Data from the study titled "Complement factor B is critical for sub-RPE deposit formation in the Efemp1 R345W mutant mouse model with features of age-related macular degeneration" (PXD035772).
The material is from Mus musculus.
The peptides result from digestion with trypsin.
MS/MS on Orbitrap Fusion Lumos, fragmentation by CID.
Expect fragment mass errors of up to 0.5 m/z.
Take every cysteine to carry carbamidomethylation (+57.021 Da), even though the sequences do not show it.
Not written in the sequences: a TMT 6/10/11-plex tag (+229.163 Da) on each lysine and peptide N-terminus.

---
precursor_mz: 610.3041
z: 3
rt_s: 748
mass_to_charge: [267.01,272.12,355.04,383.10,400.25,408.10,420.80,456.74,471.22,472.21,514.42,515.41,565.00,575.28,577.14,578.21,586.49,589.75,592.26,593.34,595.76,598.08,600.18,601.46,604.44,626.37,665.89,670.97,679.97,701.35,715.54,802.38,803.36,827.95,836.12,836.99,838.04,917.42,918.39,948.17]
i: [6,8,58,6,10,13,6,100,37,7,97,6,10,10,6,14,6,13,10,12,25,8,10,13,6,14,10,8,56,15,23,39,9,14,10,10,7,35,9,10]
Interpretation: REQPGDDTTEAPQR (confident)
Molecular formula: C71[13C]4H122N23[15N]O29 | Calculated mass: 1827.8914 Da | From protein: Protein OS-9 (Os9, Q8K2C7) | Location: 383-396 | Organism: Mus musculus | Measured neutral mass: 1827.890 Da | Residues whose order the peaks leave open: R1-D6, P12-Q13
Annotation:
400.25	y3
471.22	y4
600.18	y5
701.35	y6
802.38	y7
917.42	y8
456.74	b6++
514.42	b7++
565.00	b8++
679.97	b10++
715.54	b11++
827.95	b13++
383.10	y3-NH3
626.37	b3-NH3
670.97	b10-H2O++
604.44	parent-H2O+++
472.21	y4 isotope
803.36	y7 isotope
918.39	y8 isotope